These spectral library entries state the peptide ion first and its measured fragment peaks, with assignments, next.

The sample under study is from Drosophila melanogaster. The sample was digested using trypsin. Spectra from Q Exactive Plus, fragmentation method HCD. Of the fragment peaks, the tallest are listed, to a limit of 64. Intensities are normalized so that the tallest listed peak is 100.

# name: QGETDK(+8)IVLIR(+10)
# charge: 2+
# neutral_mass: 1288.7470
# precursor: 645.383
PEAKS
(90.095, 3)|(97.239, 2)|(101.072, 4) <a1>|(102.056, 3) <imm. E>|(110.072, 5)|(120.081, 6)|(129.103, 7)|(130.087, 2)|(136.076, 5)|(137.117, 8)
(143.118, 2)|(147.113, 5)|(155.127, 2)|(158.093, 2) <a2>|(166.061, 2)|(168.077, 2) <b2-H2O>|(173.129, 2)|(175.119, 11)|(185.128, 12) <y1>|(186.088, 3) <b2>
(187.144, 2)|(199.181, 5) <int. LI-CO>|(200.140, 2)|(201.124, 2)|(217.082, 2) <int. TD>|(221.129, 2)|(226.155, 2)|(227.176, 4) <int. LI>|(228.135, 2)|(229.119, 2)
(233.165, 2)|(234.124, 2)|(244.166, 6)|(249.124, 3)|(251.150, 4)|(271.177, 2)|(297.120, 2) <b3-H2O>|(298.104, 3) <b3-NH3>|(298.212, 3) <y2>|(315.130, 3) <b3>
(358.217, 3)|(384.261, 3)|(411.296, 7) <y3>|(417.246, 2)|(488.320, 3) <y8^2>|(510.365, 10) <y4>|(513.195, 3) <b5-H2O>|(552.842, 3) <y9^2>|(581.352, 5) <y10^2>|(586.843, 3)
(623.448, 7) <y5>|(627.366, 5)|(627.864, 8)|(635.877, 6)|(636.376, 63) <precursor-H2O^2>|(636.870, 100) <precursor-NH3^2>|(759.559, 7) <y6>|(763.372, 2) <b7-NH3>|(862.446, 2) <b8-NH3>|(874.584, 4) <y7>
(975.633, 5) <y8>|(1044.549, 3)|(1104.676, 2) <y9>|(1243.659, 3)
Confidence: 0.99